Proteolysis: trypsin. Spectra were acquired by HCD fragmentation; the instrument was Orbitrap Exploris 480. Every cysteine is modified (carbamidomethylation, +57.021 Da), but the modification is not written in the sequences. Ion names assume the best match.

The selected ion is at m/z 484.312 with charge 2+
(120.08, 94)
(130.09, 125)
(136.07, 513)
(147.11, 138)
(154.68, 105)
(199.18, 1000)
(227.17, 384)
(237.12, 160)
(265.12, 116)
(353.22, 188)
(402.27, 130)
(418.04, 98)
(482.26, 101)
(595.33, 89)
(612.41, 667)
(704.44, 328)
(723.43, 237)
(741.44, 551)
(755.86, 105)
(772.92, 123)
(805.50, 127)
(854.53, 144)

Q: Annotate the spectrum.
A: 147.11 -> y_1+; 402.27 -> y_4+; 612.41 -> y_6+; 741.44 -> y_7+; 854.53 -> y_8+; 227.17 -> b_2+; 130.09 -> y_1-NH3+; 723.43 -> y_7-H2O+; 199.18 -> a_2+; 353.22 -> PIAA internal

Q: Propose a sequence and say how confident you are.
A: LLEPIAALK
Certainty: high

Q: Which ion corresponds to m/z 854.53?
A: The signal at m/z 854.53 is annotated y_8+: the last 8 residues (LEPIAALK), charge 1+.

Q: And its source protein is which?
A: snRNA-activating protein complex subunit 1 (snpc-1.1, Q17694), residues 133 to 141.